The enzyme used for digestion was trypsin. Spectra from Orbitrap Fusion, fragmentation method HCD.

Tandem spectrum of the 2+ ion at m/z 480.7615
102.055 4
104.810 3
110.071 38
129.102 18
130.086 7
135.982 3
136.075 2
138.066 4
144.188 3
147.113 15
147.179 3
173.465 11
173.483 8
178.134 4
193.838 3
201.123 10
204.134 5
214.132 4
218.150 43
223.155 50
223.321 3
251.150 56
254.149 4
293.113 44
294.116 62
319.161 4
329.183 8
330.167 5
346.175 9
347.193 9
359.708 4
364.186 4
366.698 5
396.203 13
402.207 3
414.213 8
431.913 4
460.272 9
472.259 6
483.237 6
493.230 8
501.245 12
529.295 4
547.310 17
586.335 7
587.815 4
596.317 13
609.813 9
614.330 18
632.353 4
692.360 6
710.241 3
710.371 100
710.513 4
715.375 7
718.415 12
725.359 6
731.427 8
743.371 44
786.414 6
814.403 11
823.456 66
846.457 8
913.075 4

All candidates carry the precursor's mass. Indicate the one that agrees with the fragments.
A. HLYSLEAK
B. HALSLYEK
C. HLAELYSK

The answer is HLYSLEAK, option A.

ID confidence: 99%
Ions assigned: 710.371 is y_6, 823.456 is y_7, 251.150 is b_2, 223.155 is a_2, 743.371 is b_6, 218.150 is y_2, 110.071 is immonium H, 129.102 is y_1-H2O, 614.330 is b_5, 547.310 is y_5, 147.113 is y_1, 396.203 is b_3-H2O, 596.317 is b_5-H2O, 501.245 is b_4, 814.403 is b_7, 201.123 is y_2-NH3, 460.272 is y_4, 347.193 is y_3, 346.175 is int. LYS-H2O, 493.230 is int. YSLE, 329.183 is y_3-H2O, 414.213 is b_3, 586.335 is a_5, 715.375 is a_6, 130.086 is y_1-NH3, 483.237 is b_4-H2O, 786.414 is a_7, 725.359 is b_6-H2O, 692.360 is y_6-H2O, 330.167 is y_3-NH3, 102.055 is immonium E, 529.295 is y_5-H2O, 364.186 is int. LYS, 136.075 is immonium Y